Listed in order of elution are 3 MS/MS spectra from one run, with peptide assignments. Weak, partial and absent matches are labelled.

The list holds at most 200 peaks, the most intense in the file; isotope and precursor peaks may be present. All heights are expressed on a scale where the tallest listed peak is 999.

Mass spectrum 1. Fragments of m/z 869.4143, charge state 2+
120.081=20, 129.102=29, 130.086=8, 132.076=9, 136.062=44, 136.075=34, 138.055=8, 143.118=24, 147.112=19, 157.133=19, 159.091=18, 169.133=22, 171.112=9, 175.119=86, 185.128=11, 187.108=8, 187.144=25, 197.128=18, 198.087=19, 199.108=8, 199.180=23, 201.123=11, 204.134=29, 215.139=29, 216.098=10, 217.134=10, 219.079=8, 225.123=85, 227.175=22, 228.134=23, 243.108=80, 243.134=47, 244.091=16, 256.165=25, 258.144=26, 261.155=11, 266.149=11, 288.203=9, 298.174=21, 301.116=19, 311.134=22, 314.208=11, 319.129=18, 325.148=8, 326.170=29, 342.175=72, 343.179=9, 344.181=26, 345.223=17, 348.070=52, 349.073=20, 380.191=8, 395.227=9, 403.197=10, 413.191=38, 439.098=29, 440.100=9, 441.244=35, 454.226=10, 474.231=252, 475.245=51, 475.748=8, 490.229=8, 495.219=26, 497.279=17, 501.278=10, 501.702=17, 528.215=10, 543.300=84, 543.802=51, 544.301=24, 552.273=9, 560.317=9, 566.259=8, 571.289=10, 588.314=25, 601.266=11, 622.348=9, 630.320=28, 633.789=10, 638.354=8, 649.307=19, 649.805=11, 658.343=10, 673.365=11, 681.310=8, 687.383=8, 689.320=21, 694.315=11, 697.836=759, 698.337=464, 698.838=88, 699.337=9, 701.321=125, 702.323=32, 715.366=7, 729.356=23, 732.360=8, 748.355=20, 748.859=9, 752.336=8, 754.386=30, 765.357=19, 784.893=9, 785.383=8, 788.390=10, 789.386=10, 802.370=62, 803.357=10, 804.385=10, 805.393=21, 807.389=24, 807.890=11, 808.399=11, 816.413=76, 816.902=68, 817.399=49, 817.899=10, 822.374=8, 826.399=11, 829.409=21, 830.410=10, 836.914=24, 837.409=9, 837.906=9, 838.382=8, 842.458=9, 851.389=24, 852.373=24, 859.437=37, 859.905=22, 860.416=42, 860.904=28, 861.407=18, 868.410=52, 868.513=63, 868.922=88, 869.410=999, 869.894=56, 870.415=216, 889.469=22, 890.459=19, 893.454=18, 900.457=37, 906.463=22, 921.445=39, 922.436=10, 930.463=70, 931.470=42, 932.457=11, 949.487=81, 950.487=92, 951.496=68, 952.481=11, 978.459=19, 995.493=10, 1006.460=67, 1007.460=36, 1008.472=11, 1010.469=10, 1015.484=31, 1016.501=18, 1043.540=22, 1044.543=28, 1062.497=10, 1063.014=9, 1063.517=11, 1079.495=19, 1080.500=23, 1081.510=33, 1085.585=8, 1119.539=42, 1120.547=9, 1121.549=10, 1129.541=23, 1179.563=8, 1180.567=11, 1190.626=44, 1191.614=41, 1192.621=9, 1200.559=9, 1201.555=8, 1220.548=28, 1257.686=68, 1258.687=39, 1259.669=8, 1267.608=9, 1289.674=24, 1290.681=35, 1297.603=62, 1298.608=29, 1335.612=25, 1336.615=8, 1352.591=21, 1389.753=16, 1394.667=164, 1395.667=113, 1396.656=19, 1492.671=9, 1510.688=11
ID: AIAM[Oxidation]SELGFTPNND[Carbamidomethyl]GK, probability 35%
Fragment matches: 120.081: Imm-F; 129.102: y(1)-H2O; 130.086: y(1)-NH3; 147.112: y(1); 157.133: a(2); 185.128: b(2); 187.108: y(2)-NH3; 204.134: y(2); 256.165: b(3); 403.197: b(4); 490.229: b(5); 495.219: y(9)-NH3++; 601.266: b(6)-H2O; 701.321: y(6); 702.323: y(6) M+1; 732.360: b(7); 789.386: b(8); 802.370: y(7); 837.409: precursor-CH4SO++; 837.906: precursor-CH4SO++ M+1; 860.904: precursor-NH3++; 861.407: precursor-NH3++ M+1; 869.410: precursor++; 1006.460: y(9); 1007.460: y(9) M+1; 1008.472: y(9) M+2; 1119.539: y(10); 1120.547: y(10) M+1; 1121.549: y(10) M+2; 1335.612: y(12); 1336.615: y(12) M+1

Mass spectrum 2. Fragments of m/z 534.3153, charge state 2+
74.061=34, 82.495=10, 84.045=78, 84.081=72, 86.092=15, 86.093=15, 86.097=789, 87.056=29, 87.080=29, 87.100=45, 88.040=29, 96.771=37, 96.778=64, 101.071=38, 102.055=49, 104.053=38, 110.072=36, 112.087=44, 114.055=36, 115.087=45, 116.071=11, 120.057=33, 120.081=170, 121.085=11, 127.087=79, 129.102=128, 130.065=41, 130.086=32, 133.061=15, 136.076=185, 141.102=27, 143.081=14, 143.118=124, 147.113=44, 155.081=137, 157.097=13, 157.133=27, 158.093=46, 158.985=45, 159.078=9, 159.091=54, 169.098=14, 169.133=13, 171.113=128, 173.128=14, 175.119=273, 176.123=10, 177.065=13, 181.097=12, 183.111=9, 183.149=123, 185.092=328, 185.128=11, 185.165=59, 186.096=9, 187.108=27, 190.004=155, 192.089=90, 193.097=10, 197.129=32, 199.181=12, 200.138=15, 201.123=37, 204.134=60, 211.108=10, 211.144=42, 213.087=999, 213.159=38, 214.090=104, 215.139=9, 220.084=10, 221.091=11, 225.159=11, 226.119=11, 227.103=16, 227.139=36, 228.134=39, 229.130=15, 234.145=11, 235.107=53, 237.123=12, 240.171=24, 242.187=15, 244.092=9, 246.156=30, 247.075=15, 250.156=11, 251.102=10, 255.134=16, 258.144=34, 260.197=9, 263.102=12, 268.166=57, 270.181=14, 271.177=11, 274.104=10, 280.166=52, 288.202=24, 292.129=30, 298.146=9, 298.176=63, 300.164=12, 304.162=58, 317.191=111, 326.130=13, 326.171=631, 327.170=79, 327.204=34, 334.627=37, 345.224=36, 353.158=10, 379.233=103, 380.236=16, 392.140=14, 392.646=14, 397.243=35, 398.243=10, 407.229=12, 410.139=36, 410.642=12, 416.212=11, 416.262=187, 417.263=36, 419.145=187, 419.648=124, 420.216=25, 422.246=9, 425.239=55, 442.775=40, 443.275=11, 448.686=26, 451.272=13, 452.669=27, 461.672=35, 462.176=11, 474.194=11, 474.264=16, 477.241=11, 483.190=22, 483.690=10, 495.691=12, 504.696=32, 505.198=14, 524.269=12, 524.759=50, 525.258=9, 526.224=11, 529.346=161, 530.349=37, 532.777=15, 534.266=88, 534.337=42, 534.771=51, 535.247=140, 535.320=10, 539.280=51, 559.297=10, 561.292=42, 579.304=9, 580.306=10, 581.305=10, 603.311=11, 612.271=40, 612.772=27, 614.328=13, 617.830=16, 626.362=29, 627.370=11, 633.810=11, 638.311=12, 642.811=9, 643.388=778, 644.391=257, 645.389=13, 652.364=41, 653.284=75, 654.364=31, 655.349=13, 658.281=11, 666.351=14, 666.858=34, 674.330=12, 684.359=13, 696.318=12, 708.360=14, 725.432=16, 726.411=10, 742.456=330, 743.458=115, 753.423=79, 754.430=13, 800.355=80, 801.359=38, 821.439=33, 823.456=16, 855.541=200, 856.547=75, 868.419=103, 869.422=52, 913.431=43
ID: [Delta:H(2)C(2)]-ADLVNLVAAR, probability 90%
Fragment matches: 86.097: Imm-L/I; 87.056: Imm-N; 87.100: Imm-L/I M+1; 88.040: Imm-D; 112.087: Imm-R-NH3; 115.087: int(AA-CO); 143.081: int(AA); 143.118: int(VA-CO); 158.093: y(1)-NH3; 171.113: int(VA); 175.119: y(1); 176.123: y(1) M+1; 185.092: a(2); 185.165: int(LV-CO); 186.096: a(2) M+1; 200.138: int(NL-CO); 213.087: b(2); 213.159: int(LV); 214.090: b(2) M+1; 228.134: int(NL); 229.130: y(2)-NH3; 246.156: y(2); 298.176: a(3); 300.164: y(3)-NH3; 317.191: y(3); 326.171: b(3); 327.204: int(LVN); 397.243: a(4); 398.243: a(4) M+1; 407.229: b(4)-H2O; 416.262: y(4); 417.263: y(4) M+1; 425.239: b(4); 529.346: y(5); 530.349: y(5) M+1; 539.280: b(5); 626.362: y(6)-NH3; 627.370: y(6)-NH3 M+1; 643.388: y(6); 644.391: y(6) M+1; 645.389: y(6) M+2; 652.364: b(6); 725.432: y(7)-NH3; 742.456: y(7); 743.458: y(7) M+1; 855.541: y(8); 856.547: y(8) M+1

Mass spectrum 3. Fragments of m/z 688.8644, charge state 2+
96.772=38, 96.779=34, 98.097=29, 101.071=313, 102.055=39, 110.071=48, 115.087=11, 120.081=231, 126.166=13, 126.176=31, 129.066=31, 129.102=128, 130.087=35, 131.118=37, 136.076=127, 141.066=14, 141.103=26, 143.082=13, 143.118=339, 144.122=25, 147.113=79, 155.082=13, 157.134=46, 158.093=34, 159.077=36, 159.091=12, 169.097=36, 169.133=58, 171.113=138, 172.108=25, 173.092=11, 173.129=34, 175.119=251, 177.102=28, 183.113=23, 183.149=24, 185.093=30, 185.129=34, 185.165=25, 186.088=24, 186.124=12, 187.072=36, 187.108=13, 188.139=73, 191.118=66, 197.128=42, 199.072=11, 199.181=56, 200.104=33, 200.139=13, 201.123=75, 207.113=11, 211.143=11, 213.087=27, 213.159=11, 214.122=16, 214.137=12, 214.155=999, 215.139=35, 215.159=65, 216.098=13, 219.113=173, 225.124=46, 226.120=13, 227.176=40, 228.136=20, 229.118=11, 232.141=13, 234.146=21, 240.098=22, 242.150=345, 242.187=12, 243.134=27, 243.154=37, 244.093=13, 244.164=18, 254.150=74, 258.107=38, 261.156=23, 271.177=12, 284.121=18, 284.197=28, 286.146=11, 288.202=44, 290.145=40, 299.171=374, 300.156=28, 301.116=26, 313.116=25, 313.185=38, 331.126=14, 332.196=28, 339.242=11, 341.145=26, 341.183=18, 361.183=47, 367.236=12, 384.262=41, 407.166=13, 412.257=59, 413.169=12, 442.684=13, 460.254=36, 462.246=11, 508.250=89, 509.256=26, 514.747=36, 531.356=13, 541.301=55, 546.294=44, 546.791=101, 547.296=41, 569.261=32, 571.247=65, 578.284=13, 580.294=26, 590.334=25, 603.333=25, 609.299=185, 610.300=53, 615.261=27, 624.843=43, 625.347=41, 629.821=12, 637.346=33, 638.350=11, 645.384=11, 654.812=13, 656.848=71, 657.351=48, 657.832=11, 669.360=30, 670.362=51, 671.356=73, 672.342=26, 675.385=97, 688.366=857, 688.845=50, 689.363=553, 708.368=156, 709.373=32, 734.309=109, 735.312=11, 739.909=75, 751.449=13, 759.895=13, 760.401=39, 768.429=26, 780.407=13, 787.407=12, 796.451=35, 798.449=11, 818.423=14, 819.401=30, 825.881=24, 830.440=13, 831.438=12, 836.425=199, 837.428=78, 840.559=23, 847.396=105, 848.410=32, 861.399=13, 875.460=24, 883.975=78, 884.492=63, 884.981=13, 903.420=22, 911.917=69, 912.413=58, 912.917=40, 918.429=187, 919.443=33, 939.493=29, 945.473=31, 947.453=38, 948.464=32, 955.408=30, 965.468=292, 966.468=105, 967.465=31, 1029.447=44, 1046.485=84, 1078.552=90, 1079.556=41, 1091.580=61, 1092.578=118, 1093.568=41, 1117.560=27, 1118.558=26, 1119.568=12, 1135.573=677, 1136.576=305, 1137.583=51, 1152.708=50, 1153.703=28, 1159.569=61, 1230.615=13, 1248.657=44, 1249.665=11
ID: [Carbamidomethyl]-ALGLEQVTFADR, probability 85%
Fragment matches: 101.071: a(1); 102.055: Imm-E; 120.081: Imm-F; 129.066: b(1); 143.118: int(LG-CO); 144.122: int(LG-CO) M+1; 158.093: y(1)-NH3; 159.077: int(AD-CO); 171.113: int(LG); 173.129: int(VT-CO); 175.119: y(1); 183.113: int(VT-H2O); 187.072: int(AD); 191.118: int(FA-CO); 200.139: int(QV-CO); 201.123: int(VT); 214.155: a(2); 215.139: int(LE-CO); 215.159: a(2) M+1; 219.113: int(FA); 225.124: int(LE-H2O); 228.136: int(QV); 240.098: int(EQ-H2O); 242.150: b(2); 243.134: int(LE); 243.154: b(2) M+1; 258.107: int(EQ); 271.177: a(3); 284.197: int(LGL); 290.145: y(2); 299.171: b(3); 300.156: int(GLE); 361.183: y(3); 384.262: a(4); 412.257: b(4); 508.250: y(4); 509.256: y(4) M+1; 541.301: b(5); 609.299: y(5); 610.300: y(5) M+1; 669.360: b(6); 708.368: y(6); 709.373: y(6) M+1; 768.429: b(7); 819.401: y(7)-NH3; 836.425: y(7); 837.428: y(7) M+1; 947.453: y(8)-H2O; 948.464: y(8)-H2O M+1; 965.468: y(8); 966.468: y(8) M+1; 967.465: y(8) M+2; 1078.552: y(9); 1079.556: y(9) M+1; 1117.560: y(10)-H2O; 1118.558: y(10)-H2O M+1; 1119.568: y(10)-H2O M+2; 1135.573: y(10); 1136.576: y(10) M+1; 1137.583: y(10) M+2; 1248.657: y(11); 1249.665: y(11) M+1

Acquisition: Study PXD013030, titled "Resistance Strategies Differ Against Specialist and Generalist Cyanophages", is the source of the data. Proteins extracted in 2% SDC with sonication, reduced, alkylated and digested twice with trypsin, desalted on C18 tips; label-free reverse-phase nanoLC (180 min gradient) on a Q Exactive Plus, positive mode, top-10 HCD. Conditions of this sample: organism: Synechococcus; treatment: cyanophage infection. Proteins were digested with trypsin. The data were collected using HCD fragmentation.